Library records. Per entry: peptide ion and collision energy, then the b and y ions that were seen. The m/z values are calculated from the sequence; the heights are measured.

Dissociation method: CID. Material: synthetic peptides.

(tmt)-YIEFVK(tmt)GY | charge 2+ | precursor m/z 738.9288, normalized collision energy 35
- 393.234   580 <b1>
- 506.318   350 <b2>
- 542.816   30 <y7++>
- 596.361   470 <y3>
- 619.881   690 <b6++>
- 635.360   690 <b3>
- 648.392   1000 <b7++>
- 695.429   290 <y4>
- 782.429   330 <b4>
- 842.497   540 <y5>
- 881.497   330 <b5>
- 971.540   500 <y6>
- 1084.624   570 <y7>

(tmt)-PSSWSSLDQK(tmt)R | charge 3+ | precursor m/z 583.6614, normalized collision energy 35
- 175.119   83 <y1>
- 330.721   1000 <y3++>
- 388.235   62 <y4++>
- 414.255   62 <b2>
- 444.777   21 <y5++>
- 488.293   62 <y6++>
- 501.287   104 <b3>
- 531.809   83 <y7++>
- 624.849   83 <y8++>
- 660.435   146 <y3>
- 668.365   146 <y9++>
- 687.366   125 <b4>
- 711.881   125 <y10++>
- 774.398   146 <b5>
- 775.462   62 <y4>
- 787.933   604 <b10++>
- 861.430   104 <b6>
- 974.514   42 <b7>
- 975.578   21 <y6>
- 1062.610   21 <y7>
- 1089.541   438 <b8>

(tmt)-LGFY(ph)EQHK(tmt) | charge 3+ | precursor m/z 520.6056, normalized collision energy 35
- 257.171   450 <y2++>
- 321.200   40 <y3++>
- 343.254   120 <b1>
- 376.276   1000 <y1>
- 385.722   10 <y4++>
- 400.276   60 <b2>
- 507.236   40 <y5++>
- 513.335   380 <y2>
- 547.344   250 <b3>
- 580.771   30 <y6++>
- 592.771   330 <b7++>
- 609.281   250 <y7++>
- 641.393   30 <y3>
- 770.436   10 <y4>
- 790.374   200 <b4>
- 919.416   350 <b5>
- 1047.475   260 <b6>

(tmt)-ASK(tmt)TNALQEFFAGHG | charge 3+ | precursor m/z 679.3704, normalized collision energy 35
- 213.098   40 <y2>
- 270.120   50 <y3>
- 301.207   20 <b1>
- 341.157   40 <y4>
- 373.252   20 <b3++>
- 382.672   10 <y7++>
- 423.776   20 <b4++>
- 480.798   100 <b5++>
- 488.225   50 <y5>
- 503.243   10 <y9++>
- 516.316   170 <b6++>
- 538.762   10 <y10++>
- 572.858   220 <b7++>
- 635.294   110 <y6>
- 636.887   370 <b8++>
- 701.409   480 <b9++>
- 745.497   20 <b3>
- 764.336   30 <y7>
- 774.943   800 <b10++>
- 824.936   10 <y13++>
- 846.545   10 <b4>
- 848.477   640 <b11++>
- 868.452   30 <y14++>
- 883.996   710 <b12++>
- 892.395   100 <y8>
- 912.506   1000 <b13++>
- 960.588   20 <b5>
- 1005.479   10 <y9>
- 1031.625   20 <b6>
- 1144.709   30 <b7>
- 1272.768   10 <b8>

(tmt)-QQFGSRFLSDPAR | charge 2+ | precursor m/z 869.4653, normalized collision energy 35
- 343.209   420 <y3>
- 640.851   10 <b9++>
- 690.377   10 <b4>
- 698.365   190 <b10++>
- 782.409   20 <b12++>
- 805.420   40 <y7>
- 933.510   20 <b6>
- 1193.663   10 <b8>
- 1280.695   10 <b9>
- 1395.722   1000 <b10>
- 1563.812   20 <b12>

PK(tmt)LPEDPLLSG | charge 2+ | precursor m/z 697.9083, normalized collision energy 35
- 276.155   20 <y3>
- 397.752   20 <b5++>
- 455.318   120 <b2>
- 486.292   200 <y5>
- 503.792   10 <b7++>
- 560.334   310 <b8++>
- 568.402   180 <b3>
- 601.319   30 <y6>
- 616.876   1000 <b9++>
- 649.382   20 <y10++>
- 660.392   950 <b10++>
- 665.455   120 <b4>
- 794.497   60 <b5>
- 827.415   90 <y8>
- 909.524   440 <b6>
- 940.499   40 <y9>
- 1119.661   30 <b8>

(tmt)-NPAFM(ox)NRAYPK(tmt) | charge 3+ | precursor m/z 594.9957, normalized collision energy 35
- 344.213   10 <b1>
- 473.328   20 <y2>
- 574.298   1000 <b8++>
- 720.387   30 <y10++>

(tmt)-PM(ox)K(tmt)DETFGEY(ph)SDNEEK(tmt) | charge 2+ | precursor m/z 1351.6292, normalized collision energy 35
- 376.276   30 <y1>
- 474.258   30 <b2>
- 505.318   150 <y2>
- 634.361   80 <y3>
- 690.865   10 <b8++>
- 748.404   1000 <y4>
- 755.387   20 <b9++>
- 763.816   10 <y10++>
- 814.340   30 <y11++>
- 831.516   90 <b3>
- 863.431   90 <y5>
- 876.901   30 <b10++>
- 878.861   30 <y12++>
- 936.375   30 <y13++>
- 946.543   860 <b4>
- 950.463   90 <y6>
- 977.931   40 <b12++>
- 1075.586   190 <b5>
- 1099.474   120 <b14++>
- 1115.004   130 <y14++>
- 1176.633   220 <b6>
- 1188.521   90 <y15++>
- 1193.492   180 <y7>
- 1322.535   60 <y8>
- 1323.702   330 <b7>
- 1379.557   270 <y9>
- 1380.723   160 <b8>
- 1509.766   150 <b9>
- 1526.625   190 <y10>
- 1627.673   180 <y11>
- 1752.796   70 <b10>
- 1756.715   230 <y12>
- 1839.828   80 <b11>
- 1871.742   80 <y13>
- 1954.855   310 <b12>